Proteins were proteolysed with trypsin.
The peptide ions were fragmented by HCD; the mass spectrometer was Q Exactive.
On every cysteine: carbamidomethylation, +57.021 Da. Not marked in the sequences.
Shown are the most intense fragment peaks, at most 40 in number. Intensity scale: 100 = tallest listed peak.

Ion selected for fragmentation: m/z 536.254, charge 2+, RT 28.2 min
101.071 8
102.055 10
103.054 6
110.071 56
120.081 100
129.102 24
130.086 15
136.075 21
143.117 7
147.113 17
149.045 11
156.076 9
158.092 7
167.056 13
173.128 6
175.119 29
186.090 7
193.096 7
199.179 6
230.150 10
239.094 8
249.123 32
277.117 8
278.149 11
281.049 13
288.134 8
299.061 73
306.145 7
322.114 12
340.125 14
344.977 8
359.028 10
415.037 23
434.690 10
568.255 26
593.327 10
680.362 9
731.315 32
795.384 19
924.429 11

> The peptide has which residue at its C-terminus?
Lysine, symbol K.

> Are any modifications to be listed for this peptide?
The answer is no.

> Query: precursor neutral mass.
Neutral mass: 1070.493 Da; formula: (m/z − 1.00728) × 2.

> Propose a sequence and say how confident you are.
FEDSPSYVK (near certain, 99%)

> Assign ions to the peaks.
102.055 is E immonium, 120.081 is F immonium, 129.102 is y1-H2O, 130.086 is y1-NH3, 136.075 is Y immonium, 147.113 is y1, 249.123 is a2, 277.117 is b2, 593.327 is y5, 680.362 is y6, 795.384 is y7, 924.429 is y8